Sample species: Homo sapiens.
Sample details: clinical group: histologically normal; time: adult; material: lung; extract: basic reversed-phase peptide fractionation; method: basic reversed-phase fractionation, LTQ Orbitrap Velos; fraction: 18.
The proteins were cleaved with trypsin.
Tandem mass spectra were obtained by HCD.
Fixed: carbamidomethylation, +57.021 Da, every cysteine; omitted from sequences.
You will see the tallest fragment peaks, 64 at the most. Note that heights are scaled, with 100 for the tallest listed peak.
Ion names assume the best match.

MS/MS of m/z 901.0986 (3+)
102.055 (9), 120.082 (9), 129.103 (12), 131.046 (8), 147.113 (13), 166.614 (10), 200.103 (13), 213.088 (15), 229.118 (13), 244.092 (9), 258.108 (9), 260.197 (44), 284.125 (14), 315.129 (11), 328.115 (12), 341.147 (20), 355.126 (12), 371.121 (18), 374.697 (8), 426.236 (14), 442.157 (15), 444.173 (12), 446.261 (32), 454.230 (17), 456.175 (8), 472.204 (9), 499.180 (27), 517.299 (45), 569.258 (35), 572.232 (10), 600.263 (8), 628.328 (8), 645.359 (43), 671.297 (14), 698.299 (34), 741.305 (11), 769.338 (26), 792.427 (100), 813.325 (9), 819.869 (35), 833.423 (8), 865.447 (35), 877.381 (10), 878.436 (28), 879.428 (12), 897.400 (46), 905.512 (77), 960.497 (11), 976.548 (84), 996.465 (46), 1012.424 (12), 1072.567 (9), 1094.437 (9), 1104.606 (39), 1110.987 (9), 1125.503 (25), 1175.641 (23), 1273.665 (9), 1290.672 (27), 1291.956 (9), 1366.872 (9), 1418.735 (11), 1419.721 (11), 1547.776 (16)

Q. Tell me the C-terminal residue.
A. K, that is, lysine.

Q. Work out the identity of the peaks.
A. 102.055 imm E | 120.082 imm F | 129.103 y1-H2O+ | 131.046 a1+ | 147.113 y1+ | 200.103 internal-AQ | 213.088 internal-PD | 229.118 internal-ID | 244.092 internal-QD | 258.108 internal-EQ | 260.197 y2+ | 284.125 internal-PDA | 315.129 internal-QDA | 341.147 internal-PDAG | 371.121 b3+ | 442.157 b4+ | 444.173 internal-DEAQ | 446.261 y4+ | 454.230 internal-PDAGI | 472.204 internal-VEQD | 499.180 b5+ | 517.299 y5+ | 569.258 internal-PDAGID | 628.328 y6-NH3+ | 645.359 y6+ | 792.427 y7+ | 905.512 y8+ | 976.548 y9+ | 1104.606 y10+ | 1175.641 y11+ | 1290.672 y12+ | 1418.735 y13+ | 1547.776 y14+

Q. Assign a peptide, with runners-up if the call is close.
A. [+43.0058]-DPDAGIDEAQVEQDAQALFQAGELK, probability 0.99

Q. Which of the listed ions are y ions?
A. y1, y2, y4, y5, y6, y7, y8, y9, y10, y11, y12, y13 and y14.

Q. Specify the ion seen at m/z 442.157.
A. Ion: b4+. m/z: 442.157. Corresponds to the first 4 residues (DPDA), charge 1+.

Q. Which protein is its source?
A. Annexin A5 (ANXA5, P08758), residues 162 to 186.